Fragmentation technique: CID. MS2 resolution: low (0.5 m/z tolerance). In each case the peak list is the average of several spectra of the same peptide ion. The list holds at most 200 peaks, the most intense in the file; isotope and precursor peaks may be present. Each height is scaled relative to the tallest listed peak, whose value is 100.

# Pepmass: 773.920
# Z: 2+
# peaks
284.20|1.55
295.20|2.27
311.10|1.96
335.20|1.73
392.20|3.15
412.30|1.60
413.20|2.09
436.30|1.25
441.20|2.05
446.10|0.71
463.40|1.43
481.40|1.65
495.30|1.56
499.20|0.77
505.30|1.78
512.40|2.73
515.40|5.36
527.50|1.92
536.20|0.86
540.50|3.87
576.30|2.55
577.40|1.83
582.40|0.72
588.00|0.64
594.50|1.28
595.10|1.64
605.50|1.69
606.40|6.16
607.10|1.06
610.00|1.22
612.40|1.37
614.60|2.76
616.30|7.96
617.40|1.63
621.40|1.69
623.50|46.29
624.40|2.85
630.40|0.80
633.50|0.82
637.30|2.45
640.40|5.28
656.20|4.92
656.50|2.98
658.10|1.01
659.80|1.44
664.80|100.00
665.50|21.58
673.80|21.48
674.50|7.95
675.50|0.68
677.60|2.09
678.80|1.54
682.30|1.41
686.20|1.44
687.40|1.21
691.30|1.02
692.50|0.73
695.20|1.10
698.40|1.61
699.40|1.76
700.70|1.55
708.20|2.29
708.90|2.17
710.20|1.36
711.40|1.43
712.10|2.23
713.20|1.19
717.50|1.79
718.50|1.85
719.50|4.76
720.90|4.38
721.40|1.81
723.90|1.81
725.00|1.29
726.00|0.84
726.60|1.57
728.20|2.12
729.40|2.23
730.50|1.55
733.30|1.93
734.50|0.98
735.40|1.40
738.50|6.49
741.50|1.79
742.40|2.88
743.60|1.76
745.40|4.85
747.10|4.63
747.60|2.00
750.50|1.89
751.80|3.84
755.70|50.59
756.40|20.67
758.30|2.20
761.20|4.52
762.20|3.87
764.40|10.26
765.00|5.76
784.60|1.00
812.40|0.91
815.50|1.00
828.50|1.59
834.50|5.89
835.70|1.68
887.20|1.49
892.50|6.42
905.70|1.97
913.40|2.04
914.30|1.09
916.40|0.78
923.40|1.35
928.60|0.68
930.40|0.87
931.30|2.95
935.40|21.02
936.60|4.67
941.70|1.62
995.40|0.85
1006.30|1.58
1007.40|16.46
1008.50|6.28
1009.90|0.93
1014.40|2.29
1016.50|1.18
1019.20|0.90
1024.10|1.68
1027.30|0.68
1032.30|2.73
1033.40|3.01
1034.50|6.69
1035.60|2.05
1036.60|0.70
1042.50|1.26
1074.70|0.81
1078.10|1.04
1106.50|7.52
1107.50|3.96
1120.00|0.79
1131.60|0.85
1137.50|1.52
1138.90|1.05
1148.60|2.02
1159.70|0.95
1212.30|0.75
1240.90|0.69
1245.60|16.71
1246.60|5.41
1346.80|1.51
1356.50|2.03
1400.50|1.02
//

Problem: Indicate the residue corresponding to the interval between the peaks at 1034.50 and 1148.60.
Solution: The gap is 114.10, which matches asparagine (N), residue mass 114.04.

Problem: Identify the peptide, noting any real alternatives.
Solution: ISTPNVTDITIGSTK
Confidence in the match: 0.99

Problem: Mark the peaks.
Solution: 392.20 y_4 | 606.40 y_6 | 623.50 y_12++ | 664.80 y_13-H2O++ | 673.80 y_13++ | 719.50 y_7 | 765.00 p-H2O++ | 834.50 y_8 | 913.40 a_9 | 935.40 y_9 | 936.60 y_9 isotope | 1034.50 y_10 | 1035.60 y_10 isotope | 1148.60 y_11 | 1245.60 y_12 | 1246.60 y_12 isotope

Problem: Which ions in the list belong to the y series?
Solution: y4, y6, y7, y8, y9, y10, y11, y12 and y13.

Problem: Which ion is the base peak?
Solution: The annotation at m/z 664.80 is y_13-H2O++, which stands for the last 13 residues (TPNVTDITIGSTK), charge 2+ after loss of water.

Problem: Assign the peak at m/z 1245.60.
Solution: m/z 1245.60, ion y_12, the last 12 residues (PNVTDITIGSTK), charge 1+.